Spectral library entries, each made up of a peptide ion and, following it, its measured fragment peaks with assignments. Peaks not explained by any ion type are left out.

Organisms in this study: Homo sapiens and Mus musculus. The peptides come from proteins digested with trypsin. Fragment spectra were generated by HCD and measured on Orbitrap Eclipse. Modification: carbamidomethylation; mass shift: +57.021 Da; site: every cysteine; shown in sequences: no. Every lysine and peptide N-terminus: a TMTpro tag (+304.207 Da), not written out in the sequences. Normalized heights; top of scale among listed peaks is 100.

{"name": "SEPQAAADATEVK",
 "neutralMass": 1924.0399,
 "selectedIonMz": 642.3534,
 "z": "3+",
 "x": [143.0815, 159.0764, 187.0714, 203.1027, 226.1187, 231.0977, 258.1085, 297.1560, 305.2146, 329.1458, 392.2469, 451.3204, 493.2947, 503.2791, 521.2895, 550.3890, 554.2576, 618.3415, 661.4214, 679.4314, 718.4058, 746.4010, 780.4789, 789.4434, 817.4376, 851.5157, 888.4747, 959.5120, 966.5436, 1074.5375],
 "abundance": [5, 3, 4, 3, 27, 5, 7, 5, 7, 6, 12, 57, 7, 7, 100, 46, 3, 12, 5, 15, 7, 34, 14, 4, 22, 4, 13, 5, 4, 8],
 "label": ["int AA", "int AD-CO", "int AD", "int TE-CO", "int PQ", "int TE", "int AAD", "int PQA", "intact tag", "int AAAD", "b1", "y1", "a2", "b2-H2O", "b2", "y2", "int PQAAAD", "b3", "y3-H2O", "y3", "a4", "b4", "y4", "a5", "b5", "y5", "b6", "b7", "y6", "b8"]}
Match confidence: very high

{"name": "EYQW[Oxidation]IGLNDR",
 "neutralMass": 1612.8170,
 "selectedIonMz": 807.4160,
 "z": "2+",
 "x": [136.0757, 158.0925, 175.1190, 273.1200, 290.1464, 305.2149, 387.1629, 406.2627, 434.2576, 494.2037, 517.2731, 569.3260, 574.2954, 597.3214, 687.3786, 697.3842, 725.3797, 871.4426, 889.4538, 927.4539, 928.4574, 1180.5759],
 "abundance": [24, 12, 100, 8, 16, 30, 15, 13, 50, 12, 7, 10, 17, 22, 11, 7, 38, 24, 10, 16, 17, 14],
 "label": ["imm Y", "y1-NH3", "y1", "y2-NH3", "y2", "intact tag", "y3-NH3", "a1", "b1", "int YQW[Oxidation]", "y4", "a2", "y5", "b2", "y6", "a3", "b3", "y7-H2O", "y7", "b4", "b4 13C", "y9"]}
Match confidence: high

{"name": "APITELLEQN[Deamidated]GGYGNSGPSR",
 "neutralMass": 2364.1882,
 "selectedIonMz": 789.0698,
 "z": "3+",
 "x": [136.0755, 175.1187, 185.0919, 213.0868, 215.1389, 231.0973, 243.1338, 305.2144, 342.1771, 348.2568, 359.2038, 376.2516, 399.1986, 416.2252, 441.2342, 473.3044, 503.2573, 558.3936, 586.3885, 617.2997, 657.2958, 669.4257, 674.3214, 687.4359, 798.4675, 816.4782, 837.3843, 894.4057, 901.5687, 929.5619, 934.4039, 951.4271, 1042.6455, 1048.4430, 1049.4324, 1066.4545, 1176.5034, 1177.4896, 1194.5116, 1305.5430, 1323.5549],
 "abundance": [9, 11, 4, 7, 7, 9, 8, 13, 11, 9, 7, 79, 7, 12, 5, 6, 11, 9, 46, 7, 6, 35, 29, 21, 10, 100, 12, 23, 6, 25, 4, 53, 7, 4, 9, 37, 4, 11, 17, 5, 11],
 "label": ["imm Y", "y1", "int PS", "int TE-H2O", "int IT", "int TE", "int EL", "intact tag", "y3-NH3", "a1", "y3", "b1", "y4-NH3", "y4", "int PITE", "b2", "y5", "a3", "b3", "y6", "y7-NH3", "b4-H2O", "y7", "b4", "b5-H2O", "b5", "y8", "y9", "a6", "b6", "y10-NH3", "y10", "b7", "y11-H2O", "y11-NH3", "y11", "y12-H2O", "y12-NH3", "y12", "y13-H2O", "y13"]}
Match confidence: very high

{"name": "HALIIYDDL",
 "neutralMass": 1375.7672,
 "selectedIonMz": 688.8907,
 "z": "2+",
 "x": [136.0757, 185.1285, 199.1805, 203.0663, 227.1755, 229.1183, 231.0611, 247.1289, 249.1598, 251.1026, 277.1547, 279.0976, 305.2146, 370.2432, 392.1817, 394.1246, 414.2786, 442.2737, 485.3156, 513.3106, 598.3994, 626.3946, 711.4839, 739.4786, 852.5635],
 "abundance": [38, 2, 7, 4, 4, 4, 6, 8, 10, 7, 4, 9, 11, 17, 2, 11, 10, 42, 5, 99, 13, 100, 7, 38, 5],
 "label": ["imm Y", "int AL", "int LI-CO", "int DD-CO", "int LI", "y2-H2O", "int DD", "y2", "int IY-CO", "int YD-CO", "int IY", "int YD", "intact tag", "b4(2+)", "int IYD", "int YDD", "a1", "b1", "a2", "b2", "a3", "b3", "a4", "b4", "b5"]}
Match confidence: high

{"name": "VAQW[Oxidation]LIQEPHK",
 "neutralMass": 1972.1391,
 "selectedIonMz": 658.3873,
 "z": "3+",
 "x": [294.6935, 305.2148, 343.2199, 376.2886, 404.2835, 451.3207, 475.3207, 575.3846, 588.3796, 603.3796, 685.4323, 796.4636, 805.4535, 918.5372, 925.5106, 1031.6221],
 "abundance": [45, 42, 16, 18, 63, 97, 62, 15, 39, 100, 72, 7, 55, 26, 9, 8],
 "label": ["y2(2+)", "intact tag", "y3(2+)", "a1", "b1", "y1", "b2", "a3", "y2", "b3", "y3", "y4-H2O", "b4", "b5", "y5-NH3", "b6"]}
Match confidence: high